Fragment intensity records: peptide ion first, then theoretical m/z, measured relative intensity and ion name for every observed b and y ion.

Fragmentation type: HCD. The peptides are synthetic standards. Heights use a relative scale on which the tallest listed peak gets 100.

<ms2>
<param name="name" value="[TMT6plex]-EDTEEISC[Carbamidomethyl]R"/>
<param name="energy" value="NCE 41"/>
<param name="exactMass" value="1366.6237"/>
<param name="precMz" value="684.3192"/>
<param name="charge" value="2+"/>
<mass_to_charge>1033.489 1009.425 946.457 894.399 833.373 793.351 704.330 664.308 575.287 535.266 474.240 422.182 359.213 335.150 175.119</mass_to_charge>
<int>7.0 19.0 16.0 54.0 100.0 7.0 55.0 23.0 20.0 32.0 52.0 14.0 20.0 11.0 53.0</int>
<annotation>"b7" "y8" "b6" "y7" "b5" "y6" "b4" "y5" "b3" "y4" "b2" "y3" "b1" "y2" "y1"</annotation>
</ms2>

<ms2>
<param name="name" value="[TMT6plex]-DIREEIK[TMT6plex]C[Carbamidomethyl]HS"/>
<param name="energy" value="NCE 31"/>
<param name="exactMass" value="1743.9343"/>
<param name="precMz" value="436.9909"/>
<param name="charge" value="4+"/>
<mass_to_charge>547.305 501.618 493.279 467.589 458.281 448.275 437.244 436.737 403.139 380.702 372.216 345.197 307.695 243.109 106.050</mass_to_charge>
<int>8.0 59.0 5.0 57.0 3.0 33.0 48.0 15.0 2.0 2.0 1.0 100.0 2.0 7.0 3.0</int>
<annotation>"b9+++" "b8+++" "b6++" "y9+++" "b2" "b7+++" "y5++" "b5++" "y3" "y4++" "b4++" "b1" "b3++" "y2" "y1"</annotation>
</ms2>

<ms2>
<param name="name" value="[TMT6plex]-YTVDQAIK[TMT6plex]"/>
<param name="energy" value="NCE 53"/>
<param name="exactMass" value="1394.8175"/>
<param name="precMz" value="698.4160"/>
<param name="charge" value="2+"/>
<mass_to_charge>836.435 708.377 688.456 593.350 560.397 494.281 489.360 393.234 376.276</mass_to_charge>
<int>11.0 56.0 3.0 12.0 8.0 54.0 13.0 100.0 53.0</int>
<annotation>"b5" "b4" "y4" "b3" "y3" "b2" "y2" "b1" "y1"</annotation>
</ms2>

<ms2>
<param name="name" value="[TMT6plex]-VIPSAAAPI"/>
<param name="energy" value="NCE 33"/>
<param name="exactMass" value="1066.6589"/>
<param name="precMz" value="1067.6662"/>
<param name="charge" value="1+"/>
<mass_to_charge>839.519 768.482 739.435 697.445 626.407 539.375 442.323 329.239 300.192 229.155</mass_to_charge>
<int>37.0 39.0 2.0 21.0 7.0 2.0 100.0 64.0 2.0 9.0</int>
<annotation>"b7" "b6" "y8" "b5" "b4" "b3" "b2" "b1" "y3" "y2"</annotation>
</ms2>

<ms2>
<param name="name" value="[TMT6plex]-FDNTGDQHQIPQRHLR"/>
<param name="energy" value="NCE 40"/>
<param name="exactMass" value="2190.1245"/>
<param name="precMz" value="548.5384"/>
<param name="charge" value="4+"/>
<mass_to_charge>1007.463 879.405 806.474 764.378 742.895 714.384 707.356 656.871 636.794 606.308 592.842 572.765 524.312 492.266 460.283 425.262 403.741 395.564 377.239 288.203 175.119</mass_to_charge>
<int>13.0 47.0 16.0 7.0 16.0 8.0 11.0 26.0 4.0 67.0 49.0 4.0 57.0 100.0 27.0 19.0 50.0 14.0 25.0 12.0 82.0</int>
<annotation>"b7" "b6" "y6" "b5" "y12++" "y11++" "b4" "y10++" "b9++" "b3" "y9++" "b8++" "y8++" "b2" "y7++" "y3" "y6++" "y9+++" "b1" "y2" "y1"</annotation>
</ms2>

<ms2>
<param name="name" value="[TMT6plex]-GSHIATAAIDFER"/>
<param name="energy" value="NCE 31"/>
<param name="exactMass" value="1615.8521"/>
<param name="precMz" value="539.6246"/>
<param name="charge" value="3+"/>
<mass_to_charge>993.500 922.463 821.415 750.378 695.404 679.341 624.367 583.822 566.257 511.283 469.766 451.230 434.248 398.729 374.224 348.206 312.687 304.162 256.145 226.119 175.119</mass_to_charge>
<int>20.0 24.0 15.0 22.0 4.0 15.0 7.0 2.0 14.0 100.0 6.0 19.0 7.0 10.0 7.0 25.0 24.0 2.0 40.0 3.0 23.0</int>
<annotation>"y9" "y8" "y7" "y6" "b5" "y5" "b4" "b10++" "y4" "b3" "b8++" "y3" "b7++" "b6++" "b2" "b5++" "b4++" "y2" "b3++" "y3++" "y1"</annotation>
</ms2>

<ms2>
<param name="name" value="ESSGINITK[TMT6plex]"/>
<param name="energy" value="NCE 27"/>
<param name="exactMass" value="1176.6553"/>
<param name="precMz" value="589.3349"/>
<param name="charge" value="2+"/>
<mass_to_charge>961.588 874.556 817.534 802.394 704.450 701.346 590.407 588.262 481.298 477.323 474.219 376.276 361.135 352.729</mass_to_charge>
<int>2.0 7.0 6.0 2.0 84.0 10.0 34.0 6.0 5.0 100.0 11.0 26.0 9.0 3.0</int>
<annotation>"y7" "y6" "y5" "b8" "y4" "b7" "y3" "b6" "y7++" "y2" "b5" "y1" "b4" "y4++"</annotation>
</ms2>

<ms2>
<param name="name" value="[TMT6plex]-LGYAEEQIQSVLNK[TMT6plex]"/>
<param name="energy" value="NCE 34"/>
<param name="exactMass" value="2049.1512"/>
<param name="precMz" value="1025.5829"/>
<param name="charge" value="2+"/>
<mass_to_charge>1560.847 1487.827 1447.763 1416.790 1348.695 1287.747 1261.663 1158.704 1133.604 1030.646 1020.520 917.562 892.461 789.503 763.419 702.471 634.376 603.403 563.339 490.319 400.276 376.276 343.254</mass_to_charge>
<int>1.0 2.0 3.0 3.0 5.0 8.0 12.0 12.0 23.0 19.0 45.0 38.0 32.0 40.0 42.0 23.0 41.0 93.0 63.0 100.0 51.0 99.0 95.0</int>
<annotation>"b12" "y11" "b11" "y10" "b10" "y9" "b9" "y8" "b8" "y7" "b7" "y6" "b6" "y5" "b5" "y4" "b4" "y3" "b3" "y2" "b2" "y1" "b1"</annotation>
</ms2>